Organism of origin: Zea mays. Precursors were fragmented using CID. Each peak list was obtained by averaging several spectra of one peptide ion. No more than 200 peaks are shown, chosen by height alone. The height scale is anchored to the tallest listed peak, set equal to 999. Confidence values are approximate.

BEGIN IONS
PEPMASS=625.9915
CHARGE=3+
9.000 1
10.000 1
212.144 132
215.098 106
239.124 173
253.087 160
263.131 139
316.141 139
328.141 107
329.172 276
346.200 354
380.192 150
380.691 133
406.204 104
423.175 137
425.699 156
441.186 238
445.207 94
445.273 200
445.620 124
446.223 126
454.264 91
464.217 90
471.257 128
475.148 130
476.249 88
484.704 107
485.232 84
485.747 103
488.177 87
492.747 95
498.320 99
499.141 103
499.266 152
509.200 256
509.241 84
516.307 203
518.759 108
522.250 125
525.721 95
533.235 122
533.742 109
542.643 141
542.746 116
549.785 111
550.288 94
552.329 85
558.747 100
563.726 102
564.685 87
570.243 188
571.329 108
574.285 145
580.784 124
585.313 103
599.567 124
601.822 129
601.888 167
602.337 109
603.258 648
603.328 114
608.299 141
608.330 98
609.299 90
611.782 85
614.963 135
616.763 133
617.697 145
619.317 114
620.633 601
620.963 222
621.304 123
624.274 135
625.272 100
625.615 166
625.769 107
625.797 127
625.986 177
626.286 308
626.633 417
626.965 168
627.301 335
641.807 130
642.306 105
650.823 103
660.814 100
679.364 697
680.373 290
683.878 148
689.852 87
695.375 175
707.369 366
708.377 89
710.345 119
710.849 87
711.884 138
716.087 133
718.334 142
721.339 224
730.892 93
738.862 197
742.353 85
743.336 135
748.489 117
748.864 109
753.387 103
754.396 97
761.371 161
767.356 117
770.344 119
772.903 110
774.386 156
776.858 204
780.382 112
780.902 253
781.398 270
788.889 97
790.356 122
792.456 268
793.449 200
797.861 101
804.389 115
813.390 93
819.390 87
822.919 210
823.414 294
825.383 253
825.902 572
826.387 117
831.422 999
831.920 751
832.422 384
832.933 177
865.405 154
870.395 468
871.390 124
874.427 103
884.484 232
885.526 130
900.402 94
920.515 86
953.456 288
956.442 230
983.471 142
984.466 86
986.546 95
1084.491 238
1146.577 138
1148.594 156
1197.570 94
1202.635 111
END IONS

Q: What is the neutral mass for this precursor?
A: By the relation M = (m/z − 1.00728) × 3, M is 1874.953 Da.

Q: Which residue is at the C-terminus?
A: Lysine, symbol K.

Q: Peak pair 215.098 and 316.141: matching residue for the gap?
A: Between the peaks lies a gap of 101.043, matching threonine (T), for which the residue mass is 101.048.

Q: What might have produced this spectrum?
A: DVTFLHNEQLYAVAQK (prob. 99%)

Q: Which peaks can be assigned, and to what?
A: [(215.098, "b2"), (316.141, "b3"), (329.172, "y3-NH3"), (346.200, "y3"), (445.207, "b4-H2O"), (445.273, "y4"), (476.249, "internal-QLYA"), (485.232, "internal-NEQL"), (499.266, "y5-NH3"), (509.200, "internal-HNEQ"), (516.307, "y5"), (542.746, "b9^2+"), (625.986, "parent^3+"), (641.807, "y11-H2O^2+"), (642.306, "y11-H2O^2+ isotope"), (650.823, "y11^2+"), (679.364, "y6"), (680.373, "y6 isotope"), (707.369, "y12^2+"), (780.902, "y13^2+"), (781.398, "y13^2+ isotope"), (792.456, "y7"), (793.449, "y7 isotope"), (822.919, "y14-NH3^2+"), (823.414, "y14-NH3^2+ isotope"), (831.422, "y14^2+"), (831.920, "y14^2+ isotope"), (832.422, "y14^2+ 2nd isotope"), (832.933, "y14^2+ 3rd isotope"), (865.405, "b15^2+"), (920.515, "y8"), (956.442, "b8"), (1084.491, "b9"), (1146.577, "y10-NH3"), (1197.570, "b10")]

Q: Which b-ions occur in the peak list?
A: b2, b3, b8, b9, b10 and b15.

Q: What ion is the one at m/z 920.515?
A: The ion y8 gives the peak at m/z 920.515; it corresponds to the last 8 residues (QLYAVAQK), charge 1+.

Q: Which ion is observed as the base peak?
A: m/z 831.422 is labelled y14^2+, which refers to the last 14 residues (TFLHNEQLYAVAQK), charge 2+.

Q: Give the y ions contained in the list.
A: y3, y4, y5, y6, y7, y8, y11, y12, y13 and y14.